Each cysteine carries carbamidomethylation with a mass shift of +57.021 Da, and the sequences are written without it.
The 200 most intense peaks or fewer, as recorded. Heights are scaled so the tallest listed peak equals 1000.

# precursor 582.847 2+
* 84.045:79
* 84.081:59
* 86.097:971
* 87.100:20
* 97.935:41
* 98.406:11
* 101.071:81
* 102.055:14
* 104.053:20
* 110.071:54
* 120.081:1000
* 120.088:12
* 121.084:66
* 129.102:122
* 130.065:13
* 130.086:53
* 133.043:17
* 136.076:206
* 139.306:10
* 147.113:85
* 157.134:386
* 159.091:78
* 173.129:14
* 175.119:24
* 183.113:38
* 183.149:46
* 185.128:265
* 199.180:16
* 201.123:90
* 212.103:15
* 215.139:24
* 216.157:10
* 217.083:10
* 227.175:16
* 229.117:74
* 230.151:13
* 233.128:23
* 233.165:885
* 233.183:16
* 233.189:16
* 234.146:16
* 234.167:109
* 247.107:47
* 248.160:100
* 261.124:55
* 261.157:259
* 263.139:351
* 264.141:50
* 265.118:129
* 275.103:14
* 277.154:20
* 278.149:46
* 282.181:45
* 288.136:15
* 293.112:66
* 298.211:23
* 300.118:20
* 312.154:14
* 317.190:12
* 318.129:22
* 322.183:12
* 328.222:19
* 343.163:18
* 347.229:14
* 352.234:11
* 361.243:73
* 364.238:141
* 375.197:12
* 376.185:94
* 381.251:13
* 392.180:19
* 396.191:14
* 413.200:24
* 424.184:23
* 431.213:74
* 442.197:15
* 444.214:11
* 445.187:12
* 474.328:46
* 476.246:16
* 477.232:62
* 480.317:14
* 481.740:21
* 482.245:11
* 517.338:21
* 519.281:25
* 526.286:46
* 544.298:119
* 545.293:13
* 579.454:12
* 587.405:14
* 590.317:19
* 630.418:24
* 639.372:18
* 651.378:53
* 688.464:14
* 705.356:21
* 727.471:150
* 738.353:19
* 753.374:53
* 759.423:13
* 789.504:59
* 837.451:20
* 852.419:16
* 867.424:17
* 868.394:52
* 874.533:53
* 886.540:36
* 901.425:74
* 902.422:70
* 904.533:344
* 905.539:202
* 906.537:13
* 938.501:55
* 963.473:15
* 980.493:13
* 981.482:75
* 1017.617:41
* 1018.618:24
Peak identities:
* 120.08 = immonium F
* 86.10 = immonium L/I
* 233.17 = a2
* 904.53 = y8
* 261.16 = b2
* 905.54 = y8 iso1
* 129.10 = y1-18
* 248.16 = y2
* 376.19 = b3
* 201.12 = internal ID-28
* 147.11 = y1
* 229.12 = internal ID
* 431.21 = internal IDTT
* 361.24 = y3
* 121.08 = immonium F iso1
* 477.23 = b4
* 84.08 = immonium K-17
* 789.50 = y7
* 130.09 = y1-17
* 474.33 = y4
* 1017.62 = y9
* 215.14 = internal TL
* 1018.62 = y9 iso1
* 318.13 = internal DTT
* 87.10 = immonium L/I iso1
* 300.12 = internal DTT-18
* 328.22 = internal TLL
* 199.18 = internal LL-28
* 227.18 = internal LL
* 587.41 = y5
* 688.46 = y6
* 230.15 = y2-18
* 906.54 = y8 iso2
* 217.08 = internal DT
Best candidate: FIDTTLLITK
Posterior probability: 99%
PTMs: none
Elemental formula: C55H93N11O16
Cleavages seen: 9 of 9
Source protein: Mitochondrial import inner membrane translocase subunit (NEMVEDRAFT_v1g154974, A7RVQ3)
Location: 62-71

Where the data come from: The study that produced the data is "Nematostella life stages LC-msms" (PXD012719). Source species: Nematostella vectensis. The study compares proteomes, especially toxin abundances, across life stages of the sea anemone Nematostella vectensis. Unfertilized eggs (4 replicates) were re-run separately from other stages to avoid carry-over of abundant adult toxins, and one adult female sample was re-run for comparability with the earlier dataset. The enzyme used for digestion was trypsin. Mass spectrometer: Q Exactive. Fragmentation method: HCD.